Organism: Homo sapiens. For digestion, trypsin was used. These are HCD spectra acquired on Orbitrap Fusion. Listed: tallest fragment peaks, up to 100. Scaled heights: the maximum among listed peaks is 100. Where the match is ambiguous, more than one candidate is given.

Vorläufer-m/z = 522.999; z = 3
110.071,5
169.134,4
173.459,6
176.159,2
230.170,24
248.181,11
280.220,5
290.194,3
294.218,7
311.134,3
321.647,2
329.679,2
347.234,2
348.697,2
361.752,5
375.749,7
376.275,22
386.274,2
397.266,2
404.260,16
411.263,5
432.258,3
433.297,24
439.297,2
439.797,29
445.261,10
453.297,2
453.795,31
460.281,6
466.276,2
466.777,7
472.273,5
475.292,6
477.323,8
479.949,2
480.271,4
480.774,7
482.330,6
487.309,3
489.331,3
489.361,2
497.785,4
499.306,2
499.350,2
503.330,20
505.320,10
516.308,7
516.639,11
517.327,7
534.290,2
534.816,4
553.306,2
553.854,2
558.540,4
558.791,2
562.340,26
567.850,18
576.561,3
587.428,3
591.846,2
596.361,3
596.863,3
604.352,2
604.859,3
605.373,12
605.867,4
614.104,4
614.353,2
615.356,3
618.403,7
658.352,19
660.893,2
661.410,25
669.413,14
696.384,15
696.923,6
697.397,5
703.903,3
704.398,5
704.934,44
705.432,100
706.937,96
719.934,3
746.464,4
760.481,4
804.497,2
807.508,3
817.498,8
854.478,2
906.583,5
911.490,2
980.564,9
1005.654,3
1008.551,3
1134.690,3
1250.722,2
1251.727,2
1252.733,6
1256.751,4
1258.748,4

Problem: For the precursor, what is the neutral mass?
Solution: 1565.975 Da, from (m/z − 1.00728) × 3.

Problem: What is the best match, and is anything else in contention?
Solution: [TMT6plex]-K[TMT6plex]YGVVEGK[TMT6plex], 0.99

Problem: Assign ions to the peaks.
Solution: 376.28 y1 | 433.30 y2 | 562.34 y3 | 661.41 y4 | 760.48 y5 | 817.50 y6 | 980.56 y7 | 587.43 b1 | 294.22 b1 2+ | 375.75 b2 2+ | 807.51 b3 | 404.26 b3 2+ | 906.58 b4 | 453.80 b4 2+ | 1005.65 b5 | 503.33 b5 2+ | 1134.69 b6 | 567.85 b6 2+ | 596.36 b7 2+ | 517.33 precursor-NH3 3+ | 230.17 intact tag | 596.86 b7 2+ isotope

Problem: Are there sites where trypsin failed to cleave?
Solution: 1; cleavage was missed after K1.